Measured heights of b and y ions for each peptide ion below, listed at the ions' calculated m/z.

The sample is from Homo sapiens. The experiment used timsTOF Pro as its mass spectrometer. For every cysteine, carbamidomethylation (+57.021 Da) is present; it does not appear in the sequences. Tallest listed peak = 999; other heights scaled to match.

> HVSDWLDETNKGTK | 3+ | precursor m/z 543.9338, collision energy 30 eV
BEGIN PEAKS
237.135 / 520 [b2]
248.160 / 375 [y2]
439.194 / 999 [b4]
446.722 / 381 [y8²⁺]
503.264 / 603 [y9²⁺]
547.320 / 236 [y5]
596.304 / 430 [y10²⁺]
625.273 / 430 [b5]
648.367 / 472 [y6]
663.310 / 361 [b11²⁺]
697.333 / 430 [y12²⁺]
738.357 / 333 [b6]
742.344 / 146 [b13²⁺]
777.410 / 375 [y7]
853.384 / 187 [b7]
892.437 / 354 [y8]
1005.521 / 326 [y9]
END PEAKS

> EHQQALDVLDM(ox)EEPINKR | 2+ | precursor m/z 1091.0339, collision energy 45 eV
BEGIN PEAKS
267.109 / 853 [b2]
395.167 / 306 [b3]
417.257 / 653 [y3]
523.226 / 866 [b4]
627.394 / 999 [y5]
707.347 / 346 [b6]
756.436 / 519 [y6]
822.374 / 586 [b7]
885.479 / 733 [y7]
921.442 / 440 [b8]
1032.514 / 493 [y8]
1034.526 / 466 [b9]
1147.541 / 293 [y9]
1149.553 / 133 [b10]
1296.589 / 280 [b11]
1359.694 / 666 [y11]
1474.721 / 173 [y12]
1554.674 / 400 [b13]
END PEAKS

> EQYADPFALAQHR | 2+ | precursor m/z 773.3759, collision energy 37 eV
BEGIN PEAKS
258.108 / 784 [b2]
312.178 / 241 [y2]
421.172 / 246 [b3]
440.236 / 225 [y3]
492.209 / 261 [b4]
511.274 / 795 [y4]
607.236 / 408 [b5]
624.358 / 879 [y5]
695.395 / 549 [y6]
842.463 / 199 [y7]
851.357 / 220 [b7]
922.394 / 267 [b8]
939.516 / 999 [y8]
1054.543 / 518 [y9]
1106.515 / 251 [b10]
1125.580 / 246 [y10]
1288.643 / 214 [y11]
1371.633 / 319 [b12]
END PEAKS

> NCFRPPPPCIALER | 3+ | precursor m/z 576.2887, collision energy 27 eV
BEGIN PEAKS
275.081 / 555 [b2]
289.629 / 327 [b4²⁺]
304.162 / 169 [y2]
338.155 / 508 [b5²⁺]
386.682 / 380 [b6²⁺]
417.246 / 205 [y3]
429.729 / 543 [y7²⁺]
435.208 / 999 [b7²⁺]
478.255 / 421 [y8²⁺]
488.283 / 345 [y4]
575.308 / 432 [y10²⁺]
578.250 / 911 [b4]
601.367 / 876 [y5]
653.358 / 538 [y11²⁺]
675.303 / 117 [b5]
726.893 / 789 [y12²⁺]
761.397 / 538 [y6]
772.356 / 251 [b6]
806.908 / 175 [y13²⁺]
858.450 / 421 [y7]
869.409 / 58 [b7]
955.503 / 304 [y8]
1052.556 / 123 [y9]
1126.492 / 158 [b9]
1149.609 / 210 [y10]
END PEAKS